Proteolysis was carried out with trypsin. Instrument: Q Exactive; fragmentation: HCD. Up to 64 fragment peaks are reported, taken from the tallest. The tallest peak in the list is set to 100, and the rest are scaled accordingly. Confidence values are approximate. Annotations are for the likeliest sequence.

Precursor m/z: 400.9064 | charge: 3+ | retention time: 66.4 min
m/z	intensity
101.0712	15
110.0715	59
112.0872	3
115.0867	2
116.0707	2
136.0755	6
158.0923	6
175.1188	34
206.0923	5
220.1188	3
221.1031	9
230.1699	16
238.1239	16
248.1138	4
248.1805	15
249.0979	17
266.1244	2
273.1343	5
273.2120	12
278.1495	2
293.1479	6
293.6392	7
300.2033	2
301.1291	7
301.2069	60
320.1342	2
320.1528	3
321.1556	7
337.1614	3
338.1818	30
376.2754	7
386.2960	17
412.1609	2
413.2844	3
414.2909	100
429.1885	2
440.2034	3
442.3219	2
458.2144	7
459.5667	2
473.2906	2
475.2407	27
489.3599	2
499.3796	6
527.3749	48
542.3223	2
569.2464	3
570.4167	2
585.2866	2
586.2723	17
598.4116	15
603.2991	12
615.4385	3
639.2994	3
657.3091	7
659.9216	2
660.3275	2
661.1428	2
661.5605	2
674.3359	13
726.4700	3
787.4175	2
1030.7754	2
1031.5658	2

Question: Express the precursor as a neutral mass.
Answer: 1199.697 Da, from (m/z − 1.00728) × 3.

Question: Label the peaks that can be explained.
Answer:
y1 +R 175.1188
y2 +Y 338.1818
y3 +H 475.2407
y3++ 238.1239
y4 +Q 603.2991
y5 +A 674.3359
y6 +L 787.4175
b1 +(+229.16)-A 301.2069
b2 +L 414.2909
b3 +L 527.3749
b4 +A 598.4116
b5 +Q 726.4700
y1-NH3 158.0923
y2-NH3 321.1556
y3-NH3 458.2144
y4-H2O 585.2866
y4-NH3 586.2723
y4-NH3++ 293.6392
y5-NH3 657.3091
a1 273.2120
a2 386.2960
a3 499.3796
a4 570.4167
internal QH 266.1244
internal HY-CO 273.1343
internal HY 301.1291
internal AQH 337.1614
internal QHY 429.1885
imm(Q) 101.0712
imm(H) 110.0715
imm(R-NH3) 112.0872
imm(Y) 136.0755
intact tag 230.1699

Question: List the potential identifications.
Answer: (+229.16)-ALLAQHYR
Certainty: 0.99
Next best: nothing close